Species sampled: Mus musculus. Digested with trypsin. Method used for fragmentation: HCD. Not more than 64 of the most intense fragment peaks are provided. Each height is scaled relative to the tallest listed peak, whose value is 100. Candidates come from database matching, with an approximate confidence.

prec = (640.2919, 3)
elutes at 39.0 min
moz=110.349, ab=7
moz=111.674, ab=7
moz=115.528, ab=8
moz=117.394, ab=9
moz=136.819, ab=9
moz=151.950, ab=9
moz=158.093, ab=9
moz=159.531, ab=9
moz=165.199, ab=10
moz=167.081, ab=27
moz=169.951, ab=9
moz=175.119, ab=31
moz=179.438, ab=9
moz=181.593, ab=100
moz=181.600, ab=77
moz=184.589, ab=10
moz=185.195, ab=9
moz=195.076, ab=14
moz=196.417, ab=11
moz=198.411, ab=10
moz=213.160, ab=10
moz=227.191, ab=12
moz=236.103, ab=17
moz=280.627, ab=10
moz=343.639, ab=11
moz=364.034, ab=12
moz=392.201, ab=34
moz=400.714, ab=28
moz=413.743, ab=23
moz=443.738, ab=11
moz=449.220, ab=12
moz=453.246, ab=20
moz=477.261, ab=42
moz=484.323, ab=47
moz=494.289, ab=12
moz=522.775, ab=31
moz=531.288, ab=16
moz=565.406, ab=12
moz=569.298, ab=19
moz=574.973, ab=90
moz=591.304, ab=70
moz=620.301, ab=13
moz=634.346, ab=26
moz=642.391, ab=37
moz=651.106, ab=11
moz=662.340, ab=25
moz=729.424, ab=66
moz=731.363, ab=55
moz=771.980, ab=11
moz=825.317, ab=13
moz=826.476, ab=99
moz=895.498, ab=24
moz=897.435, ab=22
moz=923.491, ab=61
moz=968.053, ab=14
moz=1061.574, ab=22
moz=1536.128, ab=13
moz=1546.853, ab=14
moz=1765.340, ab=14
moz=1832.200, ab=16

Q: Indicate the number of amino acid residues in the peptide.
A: Residues: 15.

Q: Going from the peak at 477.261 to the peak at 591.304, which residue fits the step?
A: They sit 114.043 apart, and that matches asparagine (N) (residue mass 114.043).

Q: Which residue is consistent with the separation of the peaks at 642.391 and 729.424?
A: Peak-to-peak difference 87.033; matches serine (S), residue mass 87.032.

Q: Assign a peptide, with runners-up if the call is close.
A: [+304.2071]-GDNAS[+79.9663]PS[+79.9663]PSGTPLVR
Probability correct: 99%

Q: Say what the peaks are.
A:
175.119 → y1
484.323 → y4
642.391 → y6
729.424 → y7
826.476 → y8
413.743 → y8^2
477.261 → b2
591.304 → b3
662.340 → b4
158.093 → y1-17
895.498 → y9-98
731.363 → b5-98
634.346 → a4

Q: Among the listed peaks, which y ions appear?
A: y1, y4, y6, y7 and y8.

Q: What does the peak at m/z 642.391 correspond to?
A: You are looking at y6 at m/z 642.391, which corresponds to the last 6 residues (GTPLVR), charge 1+.

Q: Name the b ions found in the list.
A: b2, b3 and b4.